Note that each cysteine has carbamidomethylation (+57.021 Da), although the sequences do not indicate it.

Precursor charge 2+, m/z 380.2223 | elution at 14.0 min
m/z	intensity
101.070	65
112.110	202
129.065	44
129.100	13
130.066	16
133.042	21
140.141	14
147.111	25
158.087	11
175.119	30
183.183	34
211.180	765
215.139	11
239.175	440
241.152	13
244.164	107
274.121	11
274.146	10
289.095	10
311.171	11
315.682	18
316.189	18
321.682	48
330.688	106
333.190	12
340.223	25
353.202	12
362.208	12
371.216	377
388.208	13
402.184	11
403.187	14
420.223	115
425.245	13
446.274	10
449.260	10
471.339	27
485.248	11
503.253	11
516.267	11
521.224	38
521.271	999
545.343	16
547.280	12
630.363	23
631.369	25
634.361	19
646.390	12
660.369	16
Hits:
  (+26.02)-VLTSSAR: 60%
Observed mass: 758.430 Da
Assigned peaks: 175.119 y1; 211.180 a2; 215.139 int(LT); 239.175 b2; 333.190 y3; 340.223 b3; 371.216 precursor-18^2; 403.187 y4-17; 420.223 y4; 503.253 y5-18; 521.271 y5; 634.361 y6

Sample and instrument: Proteins were cut into peptides with trypsin. The data were collected using HCD fragmentation.